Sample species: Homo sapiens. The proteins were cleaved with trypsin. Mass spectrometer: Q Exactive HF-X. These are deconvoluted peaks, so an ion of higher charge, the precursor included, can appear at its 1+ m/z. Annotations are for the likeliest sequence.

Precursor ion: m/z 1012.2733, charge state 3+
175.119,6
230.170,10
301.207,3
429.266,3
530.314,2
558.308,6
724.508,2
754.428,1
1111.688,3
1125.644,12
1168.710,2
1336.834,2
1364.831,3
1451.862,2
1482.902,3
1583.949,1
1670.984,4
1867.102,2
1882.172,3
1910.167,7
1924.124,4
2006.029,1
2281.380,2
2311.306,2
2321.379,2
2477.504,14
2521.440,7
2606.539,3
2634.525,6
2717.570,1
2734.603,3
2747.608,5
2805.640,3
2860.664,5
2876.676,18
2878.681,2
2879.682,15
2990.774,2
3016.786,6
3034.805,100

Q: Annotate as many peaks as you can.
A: 175.119 (y1 +R) | 724.508 (y6) | 1125.644 (y10) | 1482.902 (y11 +K(+229.16)) | 1583.949 (y12 +T) | 1670.984 (y13 +S) | 1867.102 (y15 +PV) | 1924.124 (y16 +G) | 2281.380 (y17 +K(+229.16)) | 2477.504 (y19 +PV) | 2606.539 (y20 +E) | 2734.603 (y21 +Q) | 301.207 (b1 +(+229.16)-A) | 429.266 (b2 +Q) | 558.308 (b3 +E) | 754.428 (b5 +PV) | 1111.688 (b6 +K(+229.16)) | 1168.710 (b7 +G) | 1364.831 (b9 +PV) | 1451.862 (b10 +S) | 1910.167 (b12 +TK(+229.16)) | 2311.306 (b16) | 2521.440 (b18 +PI) | 2634.525 (b19 +I) | 2747.608 (b20 +L) | 2717.570 (y21-NH3) | 530.314 (a3) | 1336.834 (a9) | 1882.172 (a12) | 3034.805 (prec) | 230.170 (cleaved tag)

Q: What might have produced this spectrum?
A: (+229.16)-AQEPVK(+229.16)GPVSTK(+229.16)PGSC(+57.02)PIILIR 0.99

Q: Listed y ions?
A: y1, y6, y10, y11, y12, y13, y15, y16, y17, y19, y20 and y21.